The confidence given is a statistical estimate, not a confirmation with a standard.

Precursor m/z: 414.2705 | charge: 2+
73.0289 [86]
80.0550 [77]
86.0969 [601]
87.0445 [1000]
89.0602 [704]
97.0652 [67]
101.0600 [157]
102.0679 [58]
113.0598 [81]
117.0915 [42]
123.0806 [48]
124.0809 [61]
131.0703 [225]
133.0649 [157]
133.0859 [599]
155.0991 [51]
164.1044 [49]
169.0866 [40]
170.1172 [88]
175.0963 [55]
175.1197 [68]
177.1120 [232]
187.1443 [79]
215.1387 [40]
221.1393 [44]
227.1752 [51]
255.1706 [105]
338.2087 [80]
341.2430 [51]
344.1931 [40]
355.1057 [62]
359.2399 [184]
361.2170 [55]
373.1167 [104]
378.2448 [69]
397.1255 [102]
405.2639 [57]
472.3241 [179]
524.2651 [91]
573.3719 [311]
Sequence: (+27.99)-LITLALR
Confidence: high, 85%
Alternative assignments: something else [very low, 15%]
Mods: formylation on the N-terminus | Chemical formula: C38H70N10O10 | Mass error: -1.4 ppm | Explained intensity: 26% | Bonds covered: 4 of 6 | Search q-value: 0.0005 | Measured neutral mass: 826.526 Da | Stretches of unproven order: L1-I2, A5-L6
Ions assigned:
  175.12 y1
  359.24 y3
  472.32 y4
  573.37 y5
  255.17 b2
  338.21 b3-18
  227.18 a2
  405.26 p-18^2+
  86.10 immonium L/I

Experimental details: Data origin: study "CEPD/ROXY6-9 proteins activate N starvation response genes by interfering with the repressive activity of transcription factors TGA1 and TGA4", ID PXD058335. The origin of the sample is Arabidopsis thaliana. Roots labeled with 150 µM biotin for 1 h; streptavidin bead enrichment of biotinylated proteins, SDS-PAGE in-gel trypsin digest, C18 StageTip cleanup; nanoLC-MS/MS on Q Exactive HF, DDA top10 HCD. The sample: strain: Col-0; material: root; treatment: biotin 150 µM, 1 h; extract: streptavidin pull-down of biotinylated proteins. Digestion of the proteins employed trypsin. The instrument was Q Exactive HF. The peak lists were processed by MaxQuant, which moves fragments of known charge to their 1+ m/z.